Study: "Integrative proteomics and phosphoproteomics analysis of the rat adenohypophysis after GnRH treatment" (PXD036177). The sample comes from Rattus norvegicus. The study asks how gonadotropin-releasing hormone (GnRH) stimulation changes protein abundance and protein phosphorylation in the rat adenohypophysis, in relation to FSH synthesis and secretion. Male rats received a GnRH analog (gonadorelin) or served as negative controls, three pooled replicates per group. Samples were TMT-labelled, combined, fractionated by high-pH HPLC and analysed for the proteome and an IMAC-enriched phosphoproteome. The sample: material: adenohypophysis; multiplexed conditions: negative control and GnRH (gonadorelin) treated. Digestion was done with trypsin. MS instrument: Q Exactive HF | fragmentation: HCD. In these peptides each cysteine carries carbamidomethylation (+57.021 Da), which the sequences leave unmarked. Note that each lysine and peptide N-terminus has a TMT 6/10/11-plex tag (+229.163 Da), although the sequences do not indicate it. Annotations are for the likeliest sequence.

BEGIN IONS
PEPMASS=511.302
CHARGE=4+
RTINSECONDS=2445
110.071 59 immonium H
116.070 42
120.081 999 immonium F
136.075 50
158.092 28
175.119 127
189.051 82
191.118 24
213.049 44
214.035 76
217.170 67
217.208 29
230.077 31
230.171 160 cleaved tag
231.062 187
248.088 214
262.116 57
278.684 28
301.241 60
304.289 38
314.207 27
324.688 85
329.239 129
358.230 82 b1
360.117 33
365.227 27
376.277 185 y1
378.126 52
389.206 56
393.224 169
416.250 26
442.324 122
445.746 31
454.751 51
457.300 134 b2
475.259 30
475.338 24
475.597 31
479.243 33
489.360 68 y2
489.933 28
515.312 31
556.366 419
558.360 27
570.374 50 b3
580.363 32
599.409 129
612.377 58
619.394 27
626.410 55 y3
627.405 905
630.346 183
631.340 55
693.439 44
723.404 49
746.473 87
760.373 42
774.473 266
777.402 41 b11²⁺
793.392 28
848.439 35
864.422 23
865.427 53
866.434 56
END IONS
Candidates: {"QVLNQDLTFQHIK": "98%"}
Molecular formula: C87[13C]8H154N22[15N]2O25
Matched intensity: 28%
Bond coverage: 6 of 12
Precursor neutral mass: 2041.179 Da
Order taken from the database: N4-Q10